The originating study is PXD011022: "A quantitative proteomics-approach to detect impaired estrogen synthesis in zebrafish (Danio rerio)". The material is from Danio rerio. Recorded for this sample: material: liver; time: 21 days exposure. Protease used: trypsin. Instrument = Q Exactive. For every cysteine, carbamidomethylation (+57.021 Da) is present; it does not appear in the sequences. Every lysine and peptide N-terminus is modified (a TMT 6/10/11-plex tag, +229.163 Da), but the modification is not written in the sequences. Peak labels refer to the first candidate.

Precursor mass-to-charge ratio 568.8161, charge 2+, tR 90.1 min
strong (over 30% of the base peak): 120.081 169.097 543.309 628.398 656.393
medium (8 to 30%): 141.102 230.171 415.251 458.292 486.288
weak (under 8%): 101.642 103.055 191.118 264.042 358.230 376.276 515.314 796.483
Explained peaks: 358.230 b2 +AG, 415.251 b3 +G, 486.288 b4 +A, 543.309 b5 +G, 656.393 b6 +I, 458.292 a4, 515.314 a5, 628.398 a6, 141.102 int(PA-CO), 169.097 int(PA), 120.081 F immonium, 230.171 intact tag
Candidates, best first:
  AGGAGIPAFF - very strong
Calculated monoisotopic mass: 1135.6229 Da
Explained intensity: 95%
Cleavages seen: 5 of 9
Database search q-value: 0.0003
Observed mass: 1135.618 Da